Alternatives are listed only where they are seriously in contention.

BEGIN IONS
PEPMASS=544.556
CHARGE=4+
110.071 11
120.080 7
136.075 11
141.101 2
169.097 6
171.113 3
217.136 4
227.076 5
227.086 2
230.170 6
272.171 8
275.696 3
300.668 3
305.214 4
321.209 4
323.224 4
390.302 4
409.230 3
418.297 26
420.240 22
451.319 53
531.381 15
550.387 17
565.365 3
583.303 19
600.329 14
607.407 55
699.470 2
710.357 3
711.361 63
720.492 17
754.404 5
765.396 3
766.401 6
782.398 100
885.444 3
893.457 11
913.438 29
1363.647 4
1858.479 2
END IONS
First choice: [TMTpro]-LIPALFDAHQGGELHPR [0.99]
Modifications: a TMTpro tag on the N-terminus
Matched intensity: 17%
Bonds covered: 8 of 16
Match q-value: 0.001
Residues the ladder does not order: P3-A4, F6-H9, G11-L14, P16-R17
Identified fragments:
110.07  immonium H
120.08  immonium F
272.17  y2
305.21  whole tag
390.30  a1
409.23  y3
418.30  b1
531.38  b2
699.47  b4
765.40  y7
893.46  y8
1363.65  y12

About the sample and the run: Protease for the digest: trypsin. The measurements were made on Orbitrap Exploris 480. Fragments with a clear isotope pattern were recalculated as singly charged ions.